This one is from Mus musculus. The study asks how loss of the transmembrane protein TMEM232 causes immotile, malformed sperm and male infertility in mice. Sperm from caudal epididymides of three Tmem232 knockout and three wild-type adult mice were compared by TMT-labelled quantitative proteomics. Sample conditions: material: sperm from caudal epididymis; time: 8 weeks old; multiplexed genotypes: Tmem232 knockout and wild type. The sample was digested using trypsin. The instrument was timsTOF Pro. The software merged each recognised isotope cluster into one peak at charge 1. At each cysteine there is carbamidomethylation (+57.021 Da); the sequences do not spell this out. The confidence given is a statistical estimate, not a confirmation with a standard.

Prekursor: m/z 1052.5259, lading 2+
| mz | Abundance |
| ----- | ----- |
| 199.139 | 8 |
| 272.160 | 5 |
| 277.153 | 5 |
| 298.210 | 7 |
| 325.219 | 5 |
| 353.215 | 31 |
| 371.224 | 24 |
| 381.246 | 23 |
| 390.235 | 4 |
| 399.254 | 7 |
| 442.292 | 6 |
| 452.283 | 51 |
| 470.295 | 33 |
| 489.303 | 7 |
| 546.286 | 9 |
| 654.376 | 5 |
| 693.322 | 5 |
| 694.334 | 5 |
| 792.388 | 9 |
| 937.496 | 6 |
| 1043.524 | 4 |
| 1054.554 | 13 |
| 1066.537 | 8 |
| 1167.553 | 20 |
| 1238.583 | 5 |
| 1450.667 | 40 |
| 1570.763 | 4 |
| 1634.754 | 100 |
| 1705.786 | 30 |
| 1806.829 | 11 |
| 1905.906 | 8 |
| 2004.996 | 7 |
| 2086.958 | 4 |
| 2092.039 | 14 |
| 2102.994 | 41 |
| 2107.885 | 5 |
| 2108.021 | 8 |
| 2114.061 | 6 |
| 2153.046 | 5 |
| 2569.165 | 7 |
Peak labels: y15 = 1634.75, b5-H2O = 452.28, y13 = 1450.67, b5 = 470.30, y16 = 1705.79, b4-H2O = 381.25, y10 = 1167.55, y17 = 1806.83, y5 = 546.29, y7 = 792.39, y18 = 1905.91, b4 = 399.25, y19 = 2005.00, b3 = 298.21, b10 = 937.50, b7 = 654.38, y6 = 693.32, internal VTA = 272.16, y11 = 1238.58, prec-H2O^2 = 1043.52
Sequence: VVVTAPSPDAPMFVM[Oxidation]GVNEK
Estimated probability: 99%
Other contenders: nothing close
Calculated mass: 2103.0380 Da
Share of listed intensity explained: 64%
Species: Mus musculus
Order not shown by the fragments: P6-S7, P8-D9, P11-F13, G16-K20